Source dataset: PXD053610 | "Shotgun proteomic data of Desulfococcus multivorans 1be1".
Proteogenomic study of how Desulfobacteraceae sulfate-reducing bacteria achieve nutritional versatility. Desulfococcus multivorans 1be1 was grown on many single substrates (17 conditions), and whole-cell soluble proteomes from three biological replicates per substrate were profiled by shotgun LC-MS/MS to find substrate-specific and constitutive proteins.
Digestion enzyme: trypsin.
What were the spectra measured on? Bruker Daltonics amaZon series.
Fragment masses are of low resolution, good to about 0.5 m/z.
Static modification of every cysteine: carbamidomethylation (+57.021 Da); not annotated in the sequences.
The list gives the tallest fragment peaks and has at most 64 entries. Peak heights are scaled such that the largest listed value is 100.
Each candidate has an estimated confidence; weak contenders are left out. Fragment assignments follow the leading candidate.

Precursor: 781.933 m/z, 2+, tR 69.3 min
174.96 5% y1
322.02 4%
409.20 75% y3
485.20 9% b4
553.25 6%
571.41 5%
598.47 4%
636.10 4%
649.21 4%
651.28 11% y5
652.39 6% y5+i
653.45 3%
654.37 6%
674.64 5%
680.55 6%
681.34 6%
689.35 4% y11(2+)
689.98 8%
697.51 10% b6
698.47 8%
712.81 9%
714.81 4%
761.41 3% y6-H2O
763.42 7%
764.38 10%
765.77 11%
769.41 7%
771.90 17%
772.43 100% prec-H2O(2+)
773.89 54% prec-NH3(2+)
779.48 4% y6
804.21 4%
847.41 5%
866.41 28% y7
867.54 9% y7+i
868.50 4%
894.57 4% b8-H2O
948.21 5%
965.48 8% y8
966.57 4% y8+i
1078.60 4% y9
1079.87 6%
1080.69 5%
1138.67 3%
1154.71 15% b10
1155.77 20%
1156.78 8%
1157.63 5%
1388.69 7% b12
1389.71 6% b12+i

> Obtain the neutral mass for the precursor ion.
1561.851 Da, the result of (m/z minus 1.00728) times 2.

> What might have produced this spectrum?
GQWLIVSQNQPHR (99%)

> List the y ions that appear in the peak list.
y1, y3, y5, y6, y7, y8, y9 and y11.

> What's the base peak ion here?
Peak m/z 772.43 -> prec-H2O(2+): the whole peptide after loss of water.